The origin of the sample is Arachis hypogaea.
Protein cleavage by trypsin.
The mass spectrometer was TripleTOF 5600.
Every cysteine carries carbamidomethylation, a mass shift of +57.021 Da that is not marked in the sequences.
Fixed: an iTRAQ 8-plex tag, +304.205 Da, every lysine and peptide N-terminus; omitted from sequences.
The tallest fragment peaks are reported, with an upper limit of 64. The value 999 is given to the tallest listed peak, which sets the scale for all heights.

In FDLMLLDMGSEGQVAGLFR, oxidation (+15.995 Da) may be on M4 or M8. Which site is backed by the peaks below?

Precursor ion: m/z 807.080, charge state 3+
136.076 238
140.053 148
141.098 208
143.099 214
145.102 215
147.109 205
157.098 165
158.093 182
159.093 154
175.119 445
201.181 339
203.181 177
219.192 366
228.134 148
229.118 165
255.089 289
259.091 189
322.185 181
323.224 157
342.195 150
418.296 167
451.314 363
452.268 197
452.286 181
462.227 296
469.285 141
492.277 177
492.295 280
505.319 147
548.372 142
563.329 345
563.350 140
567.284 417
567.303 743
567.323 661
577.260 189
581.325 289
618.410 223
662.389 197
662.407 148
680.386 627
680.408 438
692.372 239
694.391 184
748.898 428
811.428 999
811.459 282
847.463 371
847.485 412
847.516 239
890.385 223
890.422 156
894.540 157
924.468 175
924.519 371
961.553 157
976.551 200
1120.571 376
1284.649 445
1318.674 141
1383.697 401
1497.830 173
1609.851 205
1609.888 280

M8 accounts for b4+ at 811.428 and b5+ at 924.519, which M4 cannot do. The location is M8: FDLMLLDM[Oxidation]GSEGQVAGLFR.

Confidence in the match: near certain, 99%
Assigned peaks:
mz,ion
175.119,y1+
322.185,y2+
492.295,y4+
563.329,y5+
662.407,y6+
847.485,y8+
1120.571,y11+
452.286,b1+
567.303,b2+
680.386,b3+
811.428,b4+
924.519,b5+
158.093,y1-NH3+
662.389,b3-H2O+
228.134,int(VAG)